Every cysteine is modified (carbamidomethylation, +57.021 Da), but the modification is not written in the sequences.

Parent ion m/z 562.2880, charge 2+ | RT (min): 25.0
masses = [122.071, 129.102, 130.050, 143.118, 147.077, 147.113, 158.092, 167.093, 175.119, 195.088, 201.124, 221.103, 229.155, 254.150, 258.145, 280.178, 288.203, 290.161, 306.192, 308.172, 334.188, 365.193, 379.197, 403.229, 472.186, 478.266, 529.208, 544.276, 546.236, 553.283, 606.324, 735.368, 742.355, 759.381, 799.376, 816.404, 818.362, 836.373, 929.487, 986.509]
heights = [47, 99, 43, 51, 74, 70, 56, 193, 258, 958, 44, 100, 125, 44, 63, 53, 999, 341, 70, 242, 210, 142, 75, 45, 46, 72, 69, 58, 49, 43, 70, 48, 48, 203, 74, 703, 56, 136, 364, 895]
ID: HGIGPVCDLR (firm, 99%)
PTMs: only the fixed ones
Molecular formula: C47H78N16O14S
Calculated monoisotopic mass: 1122.5604 Da
Precursor error: +0.9 ppm
Explained intensity: 81%
Bonds covered: 7 of 9
Taxon: Homo sapiens
Measured neutral mass: 1122.561 Da
Interpreted peaks: 158.09: y1-NH3, 167.09: a2, 175.12: y1, 195.09: b2, 254.15: int. GPV, 280.18: a3, 288.20: y2, 290.16: b3-H2O, 308.17: b3, 365.19: b4, 403.23: y3, 472.19: int. PVCD, 546.24: y4-NH3, 553.28: parent-H2O++, 742.36: y6-NH3, 759.38: y6, 799.38: y7-NH3, 816.40: y7, 818.36: b8-H2O, 836.37: b8, 929.49: y8, 986.51: y9

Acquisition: In terms of species, the sample is from Homo sapiens. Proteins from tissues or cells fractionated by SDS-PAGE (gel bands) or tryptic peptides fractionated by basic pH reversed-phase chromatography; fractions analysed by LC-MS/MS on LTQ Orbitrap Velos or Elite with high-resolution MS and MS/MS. Conditions of this sample: clinical group: histologically normal; time: adult; material: monocytes; extract: basic reversed-phase peptide fractionation; method: basic reversed-phase fractionation, LTQ Orbitrap Elite; fraction: 16. Note that fragmentation was by HCD.